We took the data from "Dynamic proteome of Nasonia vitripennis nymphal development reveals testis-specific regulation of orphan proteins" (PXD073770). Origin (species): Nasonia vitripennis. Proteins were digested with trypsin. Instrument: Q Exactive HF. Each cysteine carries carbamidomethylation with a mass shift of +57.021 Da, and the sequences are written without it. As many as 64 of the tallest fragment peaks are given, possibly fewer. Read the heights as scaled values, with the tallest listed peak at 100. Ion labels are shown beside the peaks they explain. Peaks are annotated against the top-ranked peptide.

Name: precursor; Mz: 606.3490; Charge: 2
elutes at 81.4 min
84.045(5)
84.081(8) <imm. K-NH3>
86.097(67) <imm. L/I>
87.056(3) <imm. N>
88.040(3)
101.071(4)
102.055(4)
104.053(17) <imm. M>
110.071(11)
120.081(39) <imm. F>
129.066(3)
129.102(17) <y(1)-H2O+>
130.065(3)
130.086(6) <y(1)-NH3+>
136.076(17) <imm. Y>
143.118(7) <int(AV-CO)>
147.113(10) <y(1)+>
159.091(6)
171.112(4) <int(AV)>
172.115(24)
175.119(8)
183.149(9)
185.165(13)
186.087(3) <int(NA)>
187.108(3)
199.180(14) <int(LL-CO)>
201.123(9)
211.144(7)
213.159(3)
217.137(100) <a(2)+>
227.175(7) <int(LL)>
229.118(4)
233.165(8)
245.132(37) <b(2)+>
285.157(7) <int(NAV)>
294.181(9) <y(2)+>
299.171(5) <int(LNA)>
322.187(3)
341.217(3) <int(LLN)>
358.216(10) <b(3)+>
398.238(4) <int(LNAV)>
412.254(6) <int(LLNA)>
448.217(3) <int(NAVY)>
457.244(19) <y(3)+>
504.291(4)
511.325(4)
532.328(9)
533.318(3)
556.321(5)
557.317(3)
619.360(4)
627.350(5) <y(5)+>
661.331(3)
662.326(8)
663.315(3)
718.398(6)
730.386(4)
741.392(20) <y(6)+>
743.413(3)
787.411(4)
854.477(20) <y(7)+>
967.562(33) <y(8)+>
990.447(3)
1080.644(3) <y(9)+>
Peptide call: MLLLNAVYFK (50%); alternatively MILLNAVYFK (50%)
These differ only by I and L, which have the same mass.
Observed mass: 1210.683 Da